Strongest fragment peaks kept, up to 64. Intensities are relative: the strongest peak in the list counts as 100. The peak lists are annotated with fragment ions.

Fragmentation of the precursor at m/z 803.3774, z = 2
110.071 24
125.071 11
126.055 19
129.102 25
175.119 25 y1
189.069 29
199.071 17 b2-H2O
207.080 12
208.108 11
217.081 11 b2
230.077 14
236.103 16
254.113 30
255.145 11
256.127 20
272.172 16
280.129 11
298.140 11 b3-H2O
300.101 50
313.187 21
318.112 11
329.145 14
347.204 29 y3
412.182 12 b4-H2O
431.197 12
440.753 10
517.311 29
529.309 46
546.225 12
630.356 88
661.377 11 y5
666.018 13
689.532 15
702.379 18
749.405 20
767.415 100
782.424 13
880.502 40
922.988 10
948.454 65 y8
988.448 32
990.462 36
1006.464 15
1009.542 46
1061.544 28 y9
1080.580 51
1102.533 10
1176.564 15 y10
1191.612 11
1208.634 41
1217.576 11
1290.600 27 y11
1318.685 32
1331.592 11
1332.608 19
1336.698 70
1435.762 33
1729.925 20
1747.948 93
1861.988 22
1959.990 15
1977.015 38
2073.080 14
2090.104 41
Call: (ac)-SSVNDIGDDWKATR
Confidence: 25%
Other contenders: other (75%)
Observed mass: 1604.740 Da

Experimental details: The origin of the sample is Homo sapiens. Sample conditions: strain: HEK293T; material: cell lysate pulldown; extract: neutravidin affinity pulldown. Proteins were digested with trypsin. The instrument used was Orbitrap Exploris 480. The software merged each recognised isotope cluster into one peak at charge 1.